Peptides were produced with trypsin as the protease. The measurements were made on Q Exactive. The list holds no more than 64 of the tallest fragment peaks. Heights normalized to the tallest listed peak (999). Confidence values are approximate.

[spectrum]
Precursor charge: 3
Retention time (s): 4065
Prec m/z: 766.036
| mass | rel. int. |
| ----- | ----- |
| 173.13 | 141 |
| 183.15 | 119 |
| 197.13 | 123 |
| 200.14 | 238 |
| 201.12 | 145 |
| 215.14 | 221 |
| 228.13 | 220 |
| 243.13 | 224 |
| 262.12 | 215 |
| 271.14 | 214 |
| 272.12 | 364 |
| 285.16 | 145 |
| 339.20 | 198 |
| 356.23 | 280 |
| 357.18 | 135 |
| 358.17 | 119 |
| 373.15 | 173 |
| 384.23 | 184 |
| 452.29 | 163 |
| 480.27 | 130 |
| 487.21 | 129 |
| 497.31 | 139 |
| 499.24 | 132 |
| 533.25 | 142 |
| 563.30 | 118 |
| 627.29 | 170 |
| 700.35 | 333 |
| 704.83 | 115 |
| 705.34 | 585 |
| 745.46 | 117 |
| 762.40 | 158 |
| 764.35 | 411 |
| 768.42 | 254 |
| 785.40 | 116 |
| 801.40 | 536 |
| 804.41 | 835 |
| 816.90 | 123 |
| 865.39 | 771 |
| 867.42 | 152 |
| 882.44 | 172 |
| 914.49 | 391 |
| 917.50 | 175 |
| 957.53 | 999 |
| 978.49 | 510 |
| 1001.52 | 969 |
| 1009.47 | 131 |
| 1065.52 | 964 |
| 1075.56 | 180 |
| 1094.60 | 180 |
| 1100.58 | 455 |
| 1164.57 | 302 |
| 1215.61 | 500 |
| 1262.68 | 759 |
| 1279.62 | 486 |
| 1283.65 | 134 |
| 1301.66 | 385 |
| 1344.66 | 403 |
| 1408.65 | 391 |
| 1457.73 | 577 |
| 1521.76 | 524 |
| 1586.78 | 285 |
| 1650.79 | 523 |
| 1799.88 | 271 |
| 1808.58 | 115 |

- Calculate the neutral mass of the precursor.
  It is 2295.086 Da, since (m/z − 1.00728) × 3 gives that value.

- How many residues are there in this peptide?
  20 residues in total.

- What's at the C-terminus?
  Arginine (R)

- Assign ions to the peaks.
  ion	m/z
y4	480.27
y5 +M[Oxidation]	627.29
y6 +H	764.35
y7 +T	865.39
y8 +I	978.49
y9 +S	1065.52
y9^2	533.25
y10 +V	1164.57
y11 +D	1279.62
y12 +E	1408.65
y12^2	704.83
y13 +L	1521.76
y14 +E	1650.79
y15^2 +I	882.44
b3 +AAE	272.12
y5-CH4SO	563.30
y6-CH4SO	700.35
y7-CH4SO	801.40
y8-CH4SO	914.49
y9-CH4SO	1001.52
y11-CH4SO	1215.61
y12-CH4SO	1344.66
y14-CH4SO	1586.78
y14-H2O^2	816.90
int(NIE)	357.18
int(ITHM[Oxidation])	499.24

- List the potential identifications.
  AAEFNIELEDVSITHM[Oxidation]TFGR
P(correct): 99%
Alternatives: none close

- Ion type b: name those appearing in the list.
  b3.